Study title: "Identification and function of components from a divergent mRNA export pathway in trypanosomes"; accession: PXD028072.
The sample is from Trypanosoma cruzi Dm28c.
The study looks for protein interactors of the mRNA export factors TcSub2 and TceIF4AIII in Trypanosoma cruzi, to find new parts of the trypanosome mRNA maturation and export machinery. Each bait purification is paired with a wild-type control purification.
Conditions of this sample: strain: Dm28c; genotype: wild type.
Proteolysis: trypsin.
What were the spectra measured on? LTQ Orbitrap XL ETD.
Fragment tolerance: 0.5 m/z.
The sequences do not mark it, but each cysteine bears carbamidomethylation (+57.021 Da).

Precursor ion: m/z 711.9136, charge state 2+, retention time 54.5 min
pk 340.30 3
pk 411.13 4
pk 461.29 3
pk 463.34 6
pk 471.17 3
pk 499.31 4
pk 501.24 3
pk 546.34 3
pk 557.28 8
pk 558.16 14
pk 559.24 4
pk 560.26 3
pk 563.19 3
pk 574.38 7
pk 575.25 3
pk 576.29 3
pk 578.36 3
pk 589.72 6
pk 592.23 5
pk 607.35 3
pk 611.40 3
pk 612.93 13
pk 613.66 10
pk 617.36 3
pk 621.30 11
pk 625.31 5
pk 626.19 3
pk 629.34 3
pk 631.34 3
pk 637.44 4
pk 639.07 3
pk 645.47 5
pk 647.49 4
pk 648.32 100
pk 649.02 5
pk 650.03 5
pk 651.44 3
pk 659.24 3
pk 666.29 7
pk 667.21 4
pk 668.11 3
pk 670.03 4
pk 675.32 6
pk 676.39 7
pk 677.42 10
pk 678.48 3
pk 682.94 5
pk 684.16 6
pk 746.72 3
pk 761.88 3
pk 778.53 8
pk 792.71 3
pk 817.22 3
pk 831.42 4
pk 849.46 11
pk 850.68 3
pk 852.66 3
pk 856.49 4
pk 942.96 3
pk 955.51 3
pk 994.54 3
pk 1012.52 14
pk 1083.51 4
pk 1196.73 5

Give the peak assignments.
- y4, 463.34
- y5, 576.29
- y6, 677.42
- y7, 778.53
- y8, 849.46
- y9, 1012.52
- y11, 1196.73
- b3, 340.30
- b5, 574.38
- b6, 645.47
- y8-H2O, 831.42
- y9-H2O, 994.54
- a5, 546.34
- b5 isotope, 575.25
- y6 isotope, 678.48

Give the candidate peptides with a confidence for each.
* LLLAYATTLTNTK (very high)

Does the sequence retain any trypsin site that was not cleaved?
None present.

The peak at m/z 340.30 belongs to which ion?
Identity of m/z 340.30: b3 - the first 3 residues (LLL), charge 1+.

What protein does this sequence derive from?
DUF4139 domain-containing protein (TCDM_07058, V5BFE6), residues 226 to 238.

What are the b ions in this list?
b3, b5 and b6.